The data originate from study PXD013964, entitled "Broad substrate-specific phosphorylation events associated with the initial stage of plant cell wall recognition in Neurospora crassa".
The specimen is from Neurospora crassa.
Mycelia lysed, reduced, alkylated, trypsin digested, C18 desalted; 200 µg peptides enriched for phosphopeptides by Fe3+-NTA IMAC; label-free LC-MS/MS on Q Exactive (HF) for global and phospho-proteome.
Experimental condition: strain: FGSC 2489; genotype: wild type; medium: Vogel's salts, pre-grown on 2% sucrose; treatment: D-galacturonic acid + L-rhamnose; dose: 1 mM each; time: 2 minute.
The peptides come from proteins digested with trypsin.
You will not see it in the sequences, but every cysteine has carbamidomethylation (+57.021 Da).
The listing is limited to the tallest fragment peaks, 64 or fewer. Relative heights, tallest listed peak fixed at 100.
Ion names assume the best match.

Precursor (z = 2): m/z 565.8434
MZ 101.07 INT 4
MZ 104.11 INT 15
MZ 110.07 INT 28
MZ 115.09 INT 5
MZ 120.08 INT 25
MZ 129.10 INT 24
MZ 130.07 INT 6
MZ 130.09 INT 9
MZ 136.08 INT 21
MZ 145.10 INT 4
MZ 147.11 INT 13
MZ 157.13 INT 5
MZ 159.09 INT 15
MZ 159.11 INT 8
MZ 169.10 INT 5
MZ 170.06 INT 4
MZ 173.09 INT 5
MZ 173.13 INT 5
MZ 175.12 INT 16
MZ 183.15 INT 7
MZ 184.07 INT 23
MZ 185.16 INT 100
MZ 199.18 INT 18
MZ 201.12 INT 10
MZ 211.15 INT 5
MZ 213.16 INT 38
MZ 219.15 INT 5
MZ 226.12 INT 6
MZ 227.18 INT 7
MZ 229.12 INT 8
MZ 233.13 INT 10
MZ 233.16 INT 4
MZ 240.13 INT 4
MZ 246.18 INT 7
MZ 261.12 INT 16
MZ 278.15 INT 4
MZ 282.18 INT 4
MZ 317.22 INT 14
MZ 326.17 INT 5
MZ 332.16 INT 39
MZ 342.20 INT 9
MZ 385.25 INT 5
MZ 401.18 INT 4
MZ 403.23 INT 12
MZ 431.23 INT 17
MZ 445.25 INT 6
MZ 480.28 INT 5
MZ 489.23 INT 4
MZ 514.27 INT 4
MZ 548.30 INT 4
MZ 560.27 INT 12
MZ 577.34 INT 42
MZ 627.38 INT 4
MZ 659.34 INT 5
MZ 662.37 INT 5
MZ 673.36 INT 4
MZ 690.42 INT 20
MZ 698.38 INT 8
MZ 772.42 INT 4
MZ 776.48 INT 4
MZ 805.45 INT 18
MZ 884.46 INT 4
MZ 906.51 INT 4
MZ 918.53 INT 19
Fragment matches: 147.11 = y1; 246.18 = y2; 317.22 = y3; 480.28 = y4; 577.34 = y5; 690.42 = y6; 805.45 = y7; 918.53 = y8; 213.16 = b2; 129.10 = y1-H2O; 130.09 = y1-NH3; 185.16 = a2; 326.17 = int(DLP); 332.16 = int(PYA); 342.20 = int(LLD); 431.23 = int(PYAV); 445.25 = int(LPYA); 489.23 = int(DLPY); 136.08 = imm. Y
Best match: VLLDLPYAVK - very high
Modified residues: none | Calculated monoisotopic mass: 1129.6747 Da | Matched intensity: 53% | Bonds covered: 8 of 9 | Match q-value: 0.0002 | From protein: tRNA N6-adenosine threonylcarbamoyltransferase (gpe-1, Q7S745) | Precursor neutral mass: 1129.672 Da | Order taken from the database: V1-L2